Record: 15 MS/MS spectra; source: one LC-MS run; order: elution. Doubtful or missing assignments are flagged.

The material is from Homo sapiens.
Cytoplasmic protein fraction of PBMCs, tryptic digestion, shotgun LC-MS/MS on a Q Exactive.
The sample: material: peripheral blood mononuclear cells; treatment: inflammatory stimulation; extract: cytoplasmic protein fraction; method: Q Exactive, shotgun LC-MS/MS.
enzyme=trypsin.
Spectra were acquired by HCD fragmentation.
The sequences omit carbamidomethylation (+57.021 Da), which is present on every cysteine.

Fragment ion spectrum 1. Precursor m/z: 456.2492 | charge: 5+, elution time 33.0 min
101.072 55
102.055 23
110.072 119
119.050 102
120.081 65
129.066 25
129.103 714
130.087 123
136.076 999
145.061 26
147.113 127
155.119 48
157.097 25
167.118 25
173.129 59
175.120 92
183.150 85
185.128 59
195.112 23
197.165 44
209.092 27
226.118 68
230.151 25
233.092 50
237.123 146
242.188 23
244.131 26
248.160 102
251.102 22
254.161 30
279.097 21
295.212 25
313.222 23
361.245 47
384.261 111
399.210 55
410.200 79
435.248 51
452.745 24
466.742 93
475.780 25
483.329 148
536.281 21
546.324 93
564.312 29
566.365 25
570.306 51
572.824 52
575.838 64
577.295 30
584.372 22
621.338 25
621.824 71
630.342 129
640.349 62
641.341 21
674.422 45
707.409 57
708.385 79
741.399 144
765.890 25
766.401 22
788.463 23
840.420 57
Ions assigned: y1 +K (147.113); y2 +T (248.160); y3 +L (361.245); y5 +GQ (546.324); y6 +K (674.422); y7 +N (788.463); y10^2 +NNK (572.824); y11^2 +D (630.342); y13^2 +GV (708.385); y14^2 +N(+0.98) (765.890); b2 +KL (242.188); b3 +A (313.222); b4 +A (384.261); b5 +V (483.329); b6 +T (584.372); y1-H2O (129.103); y1-NH3 (130.087); y2-H2O (230.151); y10-NH3^2 (564.312); y11-H2O^2 (621.338); y11-NH3^2 (621.824); b3-H2O (295.212); b6-H2O (566.365); int(GV) (157.097); int(LA) (185.128); int(YN(+0.98)-CO) (251.102); int(YN(+0.98)) (279.097); imm(Q) (101.072); imm(Y) (136.076)
Best candidate: KLAAVTYN(+0.98)GVDNNKNKGQLTK (99%)
Chemical formula: C98H165N29O33; Intensity explained: 63%; Organism: Homo sapiens

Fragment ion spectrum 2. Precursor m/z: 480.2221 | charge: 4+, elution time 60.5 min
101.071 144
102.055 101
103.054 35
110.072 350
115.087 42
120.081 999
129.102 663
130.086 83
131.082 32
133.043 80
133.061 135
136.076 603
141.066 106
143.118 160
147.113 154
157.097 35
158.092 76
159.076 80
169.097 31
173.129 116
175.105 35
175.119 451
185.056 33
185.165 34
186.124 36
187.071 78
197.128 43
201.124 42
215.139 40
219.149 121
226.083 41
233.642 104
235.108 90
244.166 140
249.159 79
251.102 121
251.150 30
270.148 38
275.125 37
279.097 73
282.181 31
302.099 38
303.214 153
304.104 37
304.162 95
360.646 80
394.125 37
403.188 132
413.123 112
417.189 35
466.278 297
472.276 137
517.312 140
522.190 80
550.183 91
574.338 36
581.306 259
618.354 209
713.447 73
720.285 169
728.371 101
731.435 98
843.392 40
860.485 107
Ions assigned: y1 +R (175.119); y2 +K (303.214); y3 +Y (466.278); y3^2 (233.642); y4 +D (581.306); y5 +F (728.371); y6 +N(+0.98) (843.392); b3 +DCH (413.123); b4 +H (550.183); b6 +LG (720.285); b6^2 (360.646); b7^2 +I (417.189); y1-NH3 (158.092); a4 (522.190); int(DY-CO) (251.102); int(HL) (251.150); int(HH) (275.125); int(DY) (279.097); imm(Q) (101.071); imm(H) (110.072); imm(F) (120.081); imm(C(cam)) (133.043); imm(Y) (136.076)
Best candidate: DCHHLGIQNN(+0.98)FDYKR (70%); DCHHLGIQN(+0.98)NFDYKR (20%); DCHHLGIQ(+0.98)NNFDYKR (10%)
Organism: Homo sapiens

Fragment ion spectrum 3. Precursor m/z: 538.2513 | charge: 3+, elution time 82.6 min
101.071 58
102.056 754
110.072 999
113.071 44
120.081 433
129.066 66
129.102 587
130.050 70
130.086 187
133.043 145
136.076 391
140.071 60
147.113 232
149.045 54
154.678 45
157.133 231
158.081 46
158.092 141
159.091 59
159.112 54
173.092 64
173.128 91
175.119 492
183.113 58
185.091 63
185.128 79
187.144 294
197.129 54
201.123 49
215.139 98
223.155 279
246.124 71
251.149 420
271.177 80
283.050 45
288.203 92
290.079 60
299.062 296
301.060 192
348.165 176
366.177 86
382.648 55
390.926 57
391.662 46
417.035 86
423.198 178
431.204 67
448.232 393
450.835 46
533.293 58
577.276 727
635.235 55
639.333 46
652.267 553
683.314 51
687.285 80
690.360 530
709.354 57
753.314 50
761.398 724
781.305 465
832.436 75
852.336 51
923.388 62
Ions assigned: y1 +R (175.119); y2 +L (288.203); y3 +C (448.232); y4 +E (577.276); y5 +L (690.360); y6 +A (761.398); y7 +A (832.436); b2 +HL (251.149); b3 +D (366.177); b4 +G (423.198); b6 +NN(+0.98) (652.267); b7 +E (781.305); b9 +AA (923.388); y1-NH3 (158.092); y2-NH3 (271.177); y3-NH3 (431.204); b3-H2O (348.165); b7-NH3^2 (382.648); a2 (223.155); a7 (753.314); int(AL-CO) (157.133); int(AL) (185.128); int(EC) (290.079); imm(E) (102.056); imm(H) (110.072); imm(C(cam)) (133.043)
Best candidate: HLDGNN(+0.98)EAALECLR (75%); HLDGN(+0.98)NEAALECLR (25%)
Organism: Homo sapiens

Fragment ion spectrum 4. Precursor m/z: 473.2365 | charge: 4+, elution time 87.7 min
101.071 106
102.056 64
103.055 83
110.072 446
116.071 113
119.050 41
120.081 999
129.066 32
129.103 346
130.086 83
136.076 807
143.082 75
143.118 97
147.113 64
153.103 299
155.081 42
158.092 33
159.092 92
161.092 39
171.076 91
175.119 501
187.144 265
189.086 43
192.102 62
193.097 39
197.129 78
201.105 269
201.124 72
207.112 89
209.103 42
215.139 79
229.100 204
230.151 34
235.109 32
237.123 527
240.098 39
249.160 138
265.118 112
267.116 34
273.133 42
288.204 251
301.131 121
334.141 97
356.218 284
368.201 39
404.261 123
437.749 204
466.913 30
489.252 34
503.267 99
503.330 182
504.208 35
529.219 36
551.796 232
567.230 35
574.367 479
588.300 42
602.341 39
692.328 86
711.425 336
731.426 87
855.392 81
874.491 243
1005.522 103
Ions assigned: y1 +R (175.119); y3 +TK (404.261); y4 +V (503.330); y5 +A (574.367); y6 +H (711.425); y6^2 (356.218); y7 +Y (874.491); y7^2 (437.749); y8 +M (1005.522); y8^2 (503.267); y9^2 +P (551.796); y9^3 (368.201); b2 +TY (265.118); y1-NH3 (158.092); b3-H2O (334.141); a2 (237.123); int(ST-CO) (161.092); int(ST-H2O) (171.076); int(ST) (189.086); int(PM-CO) (201.105); int(VT) (201.124); int(SF-CO) (207.112); int(HA) (209.103); int(PM) (229.100); int(TK) (230.151); int(SF) (235.109); int(YH-CO) (273.133); int(YH) (301.131); int(PMYH) (529.219); imm(H) (110.072); imm(F) (120.081); imm(Y) (136.076)
Best candidate: TYSTSFTPMYHAVTKR (99%)
Chemical formula: C85H128N22O25S; Intensity explained: 70%; Organism: Homo sapiens

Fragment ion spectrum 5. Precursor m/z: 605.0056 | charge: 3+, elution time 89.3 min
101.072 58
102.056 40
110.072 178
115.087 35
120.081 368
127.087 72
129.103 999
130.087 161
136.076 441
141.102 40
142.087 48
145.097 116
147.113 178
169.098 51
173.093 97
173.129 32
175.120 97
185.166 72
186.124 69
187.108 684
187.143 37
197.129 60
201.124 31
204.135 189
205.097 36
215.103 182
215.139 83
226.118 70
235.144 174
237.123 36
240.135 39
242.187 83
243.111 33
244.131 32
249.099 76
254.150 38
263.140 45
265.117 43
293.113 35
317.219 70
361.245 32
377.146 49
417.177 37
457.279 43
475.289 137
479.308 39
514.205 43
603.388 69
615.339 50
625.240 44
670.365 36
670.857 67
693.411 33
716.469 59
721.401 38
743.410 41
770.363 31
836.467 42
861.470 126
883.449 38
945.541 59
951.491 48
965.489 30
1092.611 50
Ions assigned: y1 +K (147.113); y2 +G (204.135); y3 +L (317.219); y5 +GT (475.289); y6 +K (603.388); y7 +L (716.469); y9 +ND (945.541); y10 +F (1092.611); y11^2 +H (615.339); y13^2 +KQ (743.410); b2 +DV (215.103); b6 (721.401); y1-H2O (129.103); y1-NH3 (130.087); y2-H2O (186.124); y4-NH3^2 (201.124); y5-H2O (457.279); y12-H2O^2 (670.365); y12-NH3^2 (670.857); b8-NH3 (965.489); a2 (187.108); a6 (693.411); int(TL-CO) (187.143); int(TL-H2O) (197.129); int(TL) (215.139); int(LK) (242.187); int(FND) (377.146); int(HFND) (514.205); imm(Q) (101.072); imm(H) (110.072); imm(F) (120.081)
Best candidate: DVLKQHFNDLKGTLGK (99%)
Chemical formula: C81H133N23O24; Intensity explained: 65%; Organism: Homo sapiens

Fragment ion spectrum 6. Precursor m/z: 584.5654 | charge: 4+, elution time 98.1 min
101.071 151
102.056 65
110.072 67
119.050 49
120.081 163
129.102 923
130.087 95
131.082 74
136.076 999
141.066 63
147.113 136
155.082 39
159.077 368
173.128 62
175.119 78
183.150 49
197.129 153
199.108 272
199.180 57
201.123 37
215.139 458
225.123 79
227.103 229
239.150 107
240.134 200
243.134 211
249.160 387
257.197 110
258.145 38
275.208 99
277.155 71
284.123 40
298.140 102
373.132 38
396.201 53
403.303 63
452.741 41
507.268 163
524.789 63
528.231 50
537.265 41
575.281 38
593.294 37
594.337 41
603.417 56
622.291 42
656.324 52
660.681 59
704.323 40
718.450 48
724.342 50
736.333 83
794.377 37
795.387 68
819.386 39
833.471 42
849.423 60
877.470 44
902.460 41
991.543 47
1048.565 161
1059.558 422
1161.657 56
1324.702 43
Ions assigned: y1 +K (147.113); y2 +K (275.208); y3 +K (403.303); y5 +TV (603.417); y6 +D (718.450); y7 +D (833.471); y9 +GT (991.543); y10 +G (1048.565); y10^2 (524.789); y11 +L (1161.657); y12 +Y (1324.702); y16^2 (877.470); y18^3 +PE (660.681); b2 +EL (243.134); y1-H2O (129.102); y1-NH3 (130.087); y2-H2O (257.197); b2-H2O (225.123); a1 (102.056); a2 (215.139); int(PEA) (298.140); int(PEATE) (528.231); int(PEATEK) (656.324); imm(Y) (136.076)
Best candidate: ELIPEATEKYLGGTDDTVKKK (99%)
Chemical formula: C103H171N25O36; Intensity explained: 50%; Organism: Homo sapiens

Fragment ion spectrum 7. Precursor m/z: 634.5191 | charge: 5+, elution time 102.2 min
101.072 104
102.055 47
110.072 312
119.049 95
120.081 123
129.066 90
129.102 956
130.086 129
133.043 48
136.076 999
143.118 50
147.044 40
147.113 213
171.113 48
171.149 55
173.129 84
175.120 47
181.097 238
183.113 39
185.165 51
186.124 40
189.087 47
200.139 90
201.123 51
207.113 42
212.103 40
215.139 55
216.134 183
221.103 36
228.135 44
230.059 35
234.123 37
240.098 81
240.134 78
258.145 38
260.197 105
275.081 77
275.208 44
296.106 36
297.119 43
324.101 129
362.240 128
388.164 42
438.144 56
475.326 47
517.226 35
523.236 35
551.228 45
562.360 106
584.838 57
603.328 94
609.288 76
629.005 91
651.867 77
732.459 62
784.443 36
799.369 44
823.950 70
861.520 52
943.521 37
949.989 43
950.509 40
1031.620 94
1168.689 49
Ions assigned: y1 +K (147.113); y2 +K (275.208); y3 +S (362.240); y4 +I (475.326); y5 +S (562.360); y7 +GL (732.459); y10 +GLE (1031.620); y11^2 +H (584.838); y15^2 (784.443); y18^2 +SED (949.989); b2 +YC (324.101); b3 +N (438.144); b4 +L (551.228); y1-H2O (129.102); y1-NH3 (130.086); a2 (296.106); a4 (523.236); int(AV-CO) (143.118); int(AV) (171.113); int(LS-CO) (173.129); int(LS-H2O) (183.113); int(GK) (186.124); int(NL-CO) (200.139); int(LS) (201.123); int(KS) (216.134); int(NL) (228.135); int(GLS-H2O) (240.134); int(GLS) (258.145); int(CN) (275.081); int(CNL) (388.164); imm(Q) (101.072); imm(E) (102.055); imm(H) (110.072); imm(C(cam)) (133.043); imm(Y) (136.076)
Best candidate: YCNLQKYN(+0.98)GKSEDTAVQHGLEGLSISKK (85%); YCNLQ(+0.98)KYNGKSEDTAVQHGLEGLSISKK (10%)
Chemical formula: C136H218N38O47S; Intensity explained: 70%; Organism: Homo sapiens

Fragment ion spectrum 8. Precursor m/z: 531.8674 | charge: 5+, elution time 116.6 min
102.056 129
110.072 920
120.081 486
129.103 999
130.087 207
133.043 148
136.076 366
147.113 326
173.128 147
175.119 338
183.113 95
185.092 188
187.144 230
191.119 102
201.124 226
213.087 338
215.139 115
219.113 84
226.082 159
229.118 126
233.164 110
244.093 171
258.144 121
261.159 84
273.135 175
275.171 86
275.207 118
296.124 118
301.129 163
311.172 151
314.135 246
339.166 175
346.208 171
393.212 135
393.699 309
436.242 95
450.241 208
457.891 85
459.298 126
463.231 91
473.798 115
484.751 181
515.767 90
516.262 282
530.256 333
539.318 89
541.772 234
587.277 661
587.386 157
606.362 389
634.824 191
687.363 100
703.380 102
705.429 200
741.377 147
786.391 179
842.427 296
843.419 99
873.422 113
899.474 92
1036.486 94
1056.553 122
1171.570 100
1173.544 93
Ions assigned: y1 +K (147.113); y2 +K (275.207); y4 +TY (539.318); y6 +SD (741.377); y7 +T (842.427); y9 +TL (1056.553); y11^2 +PD (634.824); b2 +HY (301.129); b6 (786.391); b6^2 (393.699); b7 +I (899.474); b7^2 (450.241); b8^2 +C (530.256); b9 +N (1173.544); b9^2 (587.277); b11^3 +LT (463.231); y1-H2O (129.103); y1-NH3 (130.087); y4-H2O^2 (261.159); a2 (273.135); int(PD-CO) (185.092); int(LT-CO) (187.144); int(PD) (213.087); int(LT) (215.139); int(TPD-H2O) (296.124); int(TPD) (314.135); int(TYK) (393.212); imm(E) (102.056); imm(H) (110.072); imm(C(cam)) (133.043); imm(Y) (136.076)
Best candidate: HYSRLEICNLTPDTLTSDTYKK (99%)
Chemical formula: C115H183N31O39S; Intensity explained: 60%; Organism: Homo sapiens

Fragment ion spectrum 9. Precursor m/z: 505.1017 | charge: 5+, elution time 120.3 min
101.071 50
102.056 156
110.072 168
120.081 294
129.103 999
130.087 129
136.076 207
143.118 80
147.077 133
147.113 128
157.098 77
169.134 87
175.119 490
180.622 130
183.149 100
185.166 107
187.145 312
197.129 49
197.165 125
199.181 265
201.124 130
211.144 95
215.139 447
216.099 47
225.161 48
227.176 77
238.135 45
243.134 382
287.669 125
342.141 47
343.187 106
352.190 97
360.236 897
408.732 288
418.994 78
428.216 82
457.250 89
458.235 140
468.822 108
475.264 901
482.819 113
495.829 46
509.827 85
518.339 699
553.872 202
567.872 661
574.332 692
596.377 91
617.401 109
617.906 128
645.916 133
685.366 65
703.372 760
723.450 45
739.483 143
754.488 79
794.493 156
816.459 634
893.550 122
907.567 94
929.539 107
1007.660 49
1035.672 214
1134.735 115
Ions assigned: y1 +R (175.119); y3 +GK (360.236); y3^2 (180.622); y4 +N(+0.98) (475.264); y4^2 (238.135); y5 +V (574.332); y5^2 (287.669); y6 +E (703.372); y6^2 (352.190); y7 +I (816.459); y7^2 (408.732); y8 +I (929.539); b6 (754.488); b8^2 +PL (482.819); b9 +A (1035.672); b9^2 (518.339); b10 +V (1134.735); b10^2 (567.872); b11^2 +V (617.401); b12^2 +G (645.916); y4-H2O (457.250); y4-NH3 (458.235); y6-H2O (685.366); y6-H2O^2 (343.187); b2-NH3 (225.161); b9-NH3^2 (509.827); int(VG-CO) (129.103); int(VG) (157.098); int(LP-CO) (183.149); int(TI-CO) (187.145); int(TI-H2O) (197.129); int(II-CO) (199.181); int(LP) (211.144); int(TI) (215.139); int(NT) (216.099); int(II) (227.176); int(IE) (243.134); imm(E) (102.056); b11^2 isotope (617.906)
Best candidate: KIKDRLPLAVVGSNTIIEVN(+0.98)GKR (99%)
Chemical formula: C111H197N33O33; Intensity explained: 79%; Organism: Homo sapiens

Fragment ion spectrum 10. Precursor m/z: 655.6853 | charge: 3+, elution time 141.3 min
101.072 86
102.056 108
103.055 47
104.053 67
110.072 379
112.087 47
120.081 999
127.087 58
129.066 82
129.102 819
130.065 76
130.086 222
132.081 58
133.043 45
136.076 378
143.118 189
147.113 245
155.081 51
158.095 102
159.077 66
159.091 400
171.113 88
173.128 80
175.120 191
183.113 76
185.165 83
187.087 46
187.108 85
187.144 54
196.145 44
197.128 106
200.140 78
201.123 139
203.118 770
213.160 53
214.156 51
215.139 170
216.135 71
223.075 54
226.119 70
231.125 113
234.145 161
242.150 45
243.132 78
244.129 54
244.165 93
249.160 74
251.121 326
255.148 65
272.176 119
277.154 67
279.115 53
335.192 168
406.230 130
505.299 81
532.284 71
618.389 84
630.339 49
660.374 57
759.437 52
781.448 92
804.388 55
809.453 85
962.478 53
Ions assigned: y1 +K (147.113); y2 +S (234.145); y3 +T (335.192); y4 +A (406.230); y5 +V (505.299); y6 +L (618.389); y7 +Y (781.448); y11^2 (630.339); b2 +FM (279.115); y1-H2O (129.102); y1-NH3 (130.086); y2-H2O (216.135); a2 (251.121); int(VA-CO) (143.118); int(VA) (171.113); int(LV-CO) (185.165); int(LV) (213.160); int(LY-CO) (249.160); int(LY) (277.154); imm(M) (104.053); imm(H) (110.072); imm(F) (120.081); imm(Y) (136.076); imm(W) (159.091)
Best candidate: FMWIKHNNLYLVATSK (99%)
Chemical formula: C93H141N23O22S; Intensity explained: 58%; Organism: Homo sapiens

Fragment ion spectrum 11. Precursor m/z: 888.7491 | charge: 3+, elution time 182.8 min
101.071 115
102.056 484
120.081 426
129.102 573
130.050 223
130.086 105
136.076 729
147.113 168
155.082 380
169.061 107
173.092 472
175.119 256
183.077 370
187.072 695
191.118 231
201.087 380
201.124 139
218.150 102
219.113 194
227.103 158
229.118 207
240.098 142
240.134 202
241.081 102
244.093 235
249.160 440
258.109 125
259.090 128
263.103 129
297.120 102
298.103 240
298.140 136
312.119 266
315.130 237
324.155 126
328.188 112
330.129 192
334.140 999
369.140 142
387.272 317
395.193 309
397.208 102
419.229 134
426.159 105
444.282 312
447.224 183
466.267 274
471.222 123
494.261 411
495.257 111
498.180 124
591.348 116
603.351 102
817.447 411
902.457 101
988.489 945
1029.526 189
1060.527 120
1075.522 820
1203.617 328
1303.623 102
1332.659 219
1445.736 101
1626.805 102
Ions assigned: y1 +R (175.119); y3 +VL (387.272); y5 +TD (603.351); y8 +PCQ (988.489); y9 +S (1075.522); y10 +K (1203.617); y11 +E (1332.659); y12 +L (1445.736); b2 +EA (201.087); b3 +E (330.129); b2-H2O (183.077); b3-H2O (312.119); b4-H2O (369.140); b5-H2O (498.180); a1 (102.056); a2 (173.092); int(AEG-H2O) (240.098); int(AEG) (258.109); int(GEQ-H2O) (297.120); int(GEQ) (315.130); int(DVL) (328.188); imm(Q) (101.071); imm(F) (120.081)
Best candidate: EAEGEQFVEEALEKSPCQTDVLR (90%)
Chemical formula: C112H178N30O43S; Intensity explained: 41%; Organism: Homo sapiens

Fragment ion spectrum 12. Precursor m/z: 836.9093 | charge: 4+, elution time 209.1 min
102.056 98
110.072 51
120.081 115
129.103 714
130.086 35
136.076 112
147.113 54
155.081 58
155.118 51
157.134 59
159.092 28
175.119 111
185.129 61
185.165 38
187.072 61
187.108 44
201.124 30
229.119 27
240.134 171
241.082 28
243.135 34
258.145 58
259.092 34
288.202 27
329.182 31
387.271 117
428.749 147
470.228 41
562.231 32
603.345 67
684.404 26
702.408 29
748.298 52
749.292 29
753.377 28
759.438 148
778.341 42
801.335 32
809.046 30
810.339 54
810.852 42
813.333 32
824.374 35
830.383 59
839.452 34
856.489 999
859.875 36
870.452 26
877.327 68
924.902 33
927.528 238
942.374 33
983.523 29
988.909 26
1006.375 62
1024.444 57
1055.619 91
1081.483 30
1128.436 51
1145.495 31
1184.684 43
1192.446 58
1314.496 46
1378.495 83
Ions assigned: y1 +R (175.119); y2 +L (288.202); y3 +V (387.271); y5 +TD (603.345); y6 +V (702.408); y7 +G (759.438); y8 +P (856.489); y8^2 (428.749); y9 +A (927.528); y10 +K (1055.619); y11 +E (1184.684); b4 (562.231); b6 +GE (748.298); b7 +E (877.327); b8 +E (1006.375); b10 +GE (1192.446); b12 +GE (1378.495); b14^2 +KL (810.339); b15^2 +V (859.875); b17^2 +EE (988.909); b18^2 +A (1024.444); b20^2 +LE (1145.495); b22^3 +KA (830.383); y6-H2O (684.404); y8-NH3 (839.452); b7-CH4SO (813.333); b8-CH4SO (942.374); b10-CH4SO (1128.436); b14-H2O^2 (801.335); int(PG) (155.081); int(AL-CO) (157.134); int(AL) (185.129); int(EG) (187.072); int(VT) (201.124); int(VE) (229.119); int(EK-H2O) (240.134); int(EE-H2O) (241.082); int(LE) (243.135); int(EK) (258.145); int(EE) (259.092); int(EKA) (329.182); int(PGVTD) (470.228); imm(E) (102.056)
Best candidate: M(+15.99)REEGEEEGEGEKLVEEALEKAPGVTDVLR (99%)
Chemical formula: C139H230N38O55S; Intensity explained: 69%; Organism: Homo sapiens

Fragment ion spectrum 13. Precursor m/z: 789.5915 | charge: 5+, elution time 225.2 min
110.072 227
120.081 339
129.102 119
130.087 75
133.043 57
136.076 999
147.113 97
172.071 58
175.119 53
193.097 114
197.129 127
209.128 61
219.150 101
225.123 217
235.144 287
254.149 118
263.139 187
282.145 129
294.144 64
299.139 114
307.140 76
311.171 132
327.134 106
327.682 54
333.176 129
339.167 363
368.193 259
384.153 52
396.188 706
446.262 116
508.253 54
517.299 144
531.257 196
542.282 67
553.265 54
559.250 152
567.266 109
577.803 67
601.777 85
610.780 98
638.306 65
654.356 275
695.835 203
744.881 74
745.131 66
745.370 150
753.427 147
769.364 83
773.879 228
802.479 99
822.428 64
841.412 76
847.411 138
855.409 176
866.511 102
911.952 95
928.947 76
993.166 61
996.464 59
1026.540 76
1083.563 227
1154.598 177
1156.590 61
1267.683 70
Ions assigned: y1 +K (147.113); y3 +GE (333.176); y4 +L (446.262); y5 +A (517.299); y6 +H (654.356); y6^2 (327.682); y7 +V (753.427); y8 +L (866.511); y9 +C (1026.540); y10 +G (1083.563); y10^2 (542.282); y11 +A (1154.598); y11^2 (577.803); y12 +L (1267.683); y16^2 (822.428); b2 +(-17.03)-QL (225.123); b3 +G (282.145); b4 +G (339.167); b5 +G (396.188); b6 +Y (559.250); y1-H2O (129.102); y1-NH3 (130.087); a2 (197.129); a3 (254.149); a4 (311.171); a5 (368.193); a6 (531.257); int(GGG) (172.071); int(YV-CO) (235.144); int(YV) (263.139); int(YY-CO) (299.139); int(YY) (327.134); int(GYY) (384.153); imm(H) (110.072); imm(F) (120.081); imm(C(cam)) (133.043); imm(Y) (136.076)
Best candidate: (-17.03)-QLGGGYYVFPGASHNRFEHSLGVGYLAGCLVHALGEK (90%)
Chemical formula: C180H263N49O50S; Intensity explained: 73%; Organism: Homo sapiens

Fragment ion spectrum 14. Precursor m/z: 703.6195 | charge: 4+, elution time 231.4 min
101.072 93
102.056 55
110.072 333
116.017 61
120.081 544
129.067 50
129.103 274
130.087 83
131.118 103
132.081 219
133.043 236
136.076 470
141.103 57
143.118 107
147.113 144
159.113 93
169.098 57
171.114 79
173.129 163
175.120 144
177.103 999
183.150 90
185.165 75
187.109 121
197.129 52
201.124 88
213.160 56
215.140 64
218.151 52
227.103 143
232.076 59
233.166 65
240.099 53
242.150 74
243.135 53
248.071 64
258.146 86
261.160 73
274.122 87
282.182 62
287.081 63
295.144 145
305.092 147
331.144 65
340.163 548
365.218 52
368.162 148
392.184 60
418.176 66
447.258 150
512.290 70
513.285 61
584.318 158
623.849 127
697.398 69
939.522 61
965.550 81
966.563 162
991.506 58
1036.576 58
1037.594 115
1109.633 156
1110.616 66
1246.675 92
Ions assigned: y1 +K (147.113); y4 +SNV (447.258); y5 +H (584.318); y6 +I (697.398); y8 +EI (939.522); y10 +GL (1109.633); y11 +H (1246.675); y11^2 (623.849); y17^2 (991.506); b2 +VS (187.109); y1-H2O (129.103); y1-NH3 (130.087); b2-H2O (169.098); b3-H2O (282.182); a2 (159.113); int(SGL) (258.146); int(CSG-H2O) (287.081); int(CSG) (305.092); int(CAV) (331.144); int(VEY) (392.184); int(ICSG) (418.176); imm(E) (102.056); imm(H) (110.072); imm(C(cam)) (133.043); imm(Y) (136.076)
Best candidate: VSICSGLLCAVEYLHGLEIIHSNVK (90%)
Chemical formula: C124H203N33O37S2; Intensity explained: 38%; Organism: Homo sapiens

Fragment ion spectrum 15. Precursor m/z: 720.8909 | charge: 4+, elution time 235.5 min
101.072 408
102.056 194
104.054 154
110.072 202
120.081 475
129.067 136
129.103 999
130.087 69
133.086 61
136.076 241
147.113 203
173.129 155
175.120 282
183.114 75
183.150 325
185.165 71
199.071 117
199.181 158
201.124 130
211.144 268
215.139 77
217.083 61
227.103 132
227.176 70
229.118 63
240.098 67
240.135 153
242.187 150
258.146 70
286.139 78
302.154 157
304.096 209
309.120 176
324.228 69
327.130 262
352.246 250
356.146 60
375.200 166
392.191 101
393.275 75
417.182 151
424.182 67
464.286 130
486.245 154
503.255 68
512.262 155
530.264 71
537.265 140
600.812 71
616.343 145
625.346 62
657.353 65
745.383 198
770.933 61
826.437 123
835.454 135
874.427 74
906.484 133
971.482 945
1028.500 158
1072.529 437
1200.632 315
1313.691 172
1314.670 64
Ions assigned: y1 +R (175.120); y3 +AE (375.200); y4 +Q (503.255); y5 +L (616.343); y6 +E (745.383); y7 +E (874.427); y8 +P (971.482); y8^2 (486.245); y9 +T (1072.529); y10 +K (1200.632); y10^2 (600.812); y11 +L (1313.691); y11^2 (657.353); b2 +ES (217.083); b8 (826.437); b2-H2O (199.071); b3-H2O (327.130); b4-H2O (424.182); b5-H2O (537.265); a1 (102.056); int(GTV-H2O) (240.135); int(GTV) (258.146); int(IDG) (286.139); int(GML) (302.154); int(DGM) (304.096); int(PLL) (324.228); int(PEE) (356.146); int(IDGM) (417.182); imm(Q) (101.072); imm(M) (104.054)
Best candidate: ESQPLLGTVIDGMLLLKTPEELQAER (90%)
Chemical formula: C126H214N32O42S; Intensity explained: 49%; Organism: Homo sapiens